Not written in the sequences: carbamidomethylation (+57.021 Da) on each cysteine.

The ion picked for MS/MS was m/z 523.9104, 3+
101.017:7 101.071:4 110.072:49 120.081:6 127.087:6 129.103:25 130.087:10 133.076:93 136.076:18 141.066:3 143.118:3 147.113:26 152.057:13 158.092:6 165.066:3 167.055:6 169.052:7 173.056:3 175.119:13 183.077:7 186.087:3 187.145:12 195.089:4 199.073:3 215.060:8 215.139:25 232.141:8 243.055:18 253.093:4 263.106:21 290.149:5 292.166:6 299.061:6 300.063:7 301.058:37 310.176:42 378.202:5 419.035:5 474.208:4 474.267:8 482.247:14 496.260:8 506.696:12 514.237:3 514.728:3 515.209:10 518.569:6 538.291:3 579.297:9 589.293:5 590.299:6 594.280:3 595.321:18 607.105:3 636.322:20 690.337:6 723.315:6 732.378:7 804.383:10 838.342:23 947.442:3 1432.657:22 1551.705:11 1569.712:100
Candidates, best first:
1. HGERQDDHGYISR, probability 99%
Precursor mass error: +0.9 ppm; Intensity explained: 32%; Cleavages seen: 7 of 12; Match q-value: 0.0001; Observed mass: 1568.709 Da; Residues whose order the peaks leave open: E3-D6, Y10-S12
What each peak is: y1 = 175.119, y4 = 538.291, y5 = 595.321, y6 = 732.378, y12 = 1432.657, b2 = 195.089, b6 = 723.315, b7 = 838.342, y1-NH3 = 158.092, parent = 1569.712, imm(Q) = 101.071, imm(H) = 110.072, imm(Y) = 136.076

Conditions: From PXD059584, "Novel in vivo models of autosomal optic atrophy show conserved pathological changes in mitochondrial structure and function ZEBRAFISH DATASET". Sample species: Danio rerio. Experimental condition: material: larval heads. Protease for the digest: trypsin. The data come from Q Exactive. Note that fragments of known charge are reported as if singly charged.